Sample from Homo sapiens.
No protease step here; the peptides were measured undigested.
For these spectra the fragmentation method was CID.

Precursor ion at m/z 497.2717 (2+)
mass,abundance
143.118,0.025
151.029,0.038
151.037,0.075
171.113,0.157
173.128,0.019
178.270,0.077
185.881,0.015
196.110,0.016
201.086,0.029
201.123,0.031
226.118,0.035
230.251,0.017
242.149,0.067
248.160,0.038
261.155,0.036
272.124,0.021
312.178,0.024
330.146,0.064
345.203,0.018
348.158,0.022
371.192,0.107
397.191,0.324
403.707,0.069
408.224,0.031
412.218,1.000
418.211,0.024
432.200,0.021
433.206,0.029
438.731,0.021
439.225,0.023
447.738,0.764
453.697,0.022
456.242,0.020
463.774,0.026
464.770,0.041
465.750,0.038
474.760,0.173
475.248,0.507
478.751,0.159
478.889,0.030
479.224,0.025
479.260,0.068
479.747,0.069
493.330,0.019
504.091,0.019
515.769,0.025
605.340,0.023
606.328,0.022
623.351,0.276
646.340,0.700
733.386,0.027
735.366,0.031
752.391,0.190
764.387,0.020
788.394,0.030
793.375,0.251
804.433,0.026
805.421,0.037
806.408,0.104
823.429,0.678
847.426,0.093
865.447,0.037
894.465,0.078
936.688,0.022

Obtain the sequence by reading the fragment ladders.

The precursor is at m/z 497.2717, its charge is 2+, and its neutral mass is 992.529 Da.

With water plus a proton (19.018) as the starting point, the y ladder from the C-terminus reads:
y2 261.155: +242.137 = a gap, perhaps E + L/I, or K + N
y3 408.224: +147.069 = F
y5 623.351: +215.127 = a gap, perhaps K + S
y6 752.391: +129.040 = E
y7 823.429: +71.038 = A
y8 894.465: +71.036 = A
Subtracting the last y ion from MH+: 99.07 = V

b series, N-terminal end first, starting from the mass of a proton (1.007):
b2 171.113: +170.106 = a gap, perhaps A + V, or G + L/I
b3 242.149: +71.036 = A
b4 371.192: +129.043 = E
b ion 733.386: +362.194 = residues not identified by this step
b ion 847.426: +114.040 = N
Delta (MH+ - H2O - last b): 128.10 = K

Putting the steps together: VAAE{215.127}FNK. This is not a full sequence.

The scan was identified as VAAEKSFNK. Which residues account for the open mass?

215.127 Da is KS, whose residues add up to 215.127.
Whole peptide: calculated 992.529 Da, measured 992.529.

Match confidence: 0.99
Assignments: a2 = 143.118, b2 = 171.113, internal AE = 201.086, b3 = 242.149, y2 = 261.155, internal AAE = 272.124, y5++ = 312.178, b4 = 371.192, y7-NH3++ = 403.707, y3 = 408.224, y7++ = 412.218, y8-H2O++ = 438.731, y8-NH3++ = 439.225, y8++ = 447.738, y5-H2O = 605.340, y5-NH3 = 606.328, y5 = 623.351, b7 = 733.386, y6-NH3 = 735.366, y6 = 752.391, y7-H2O = 805.421, y7-NH3 = 806.408, y7 = 823.429, b8 = 847.426, y8 = 894.465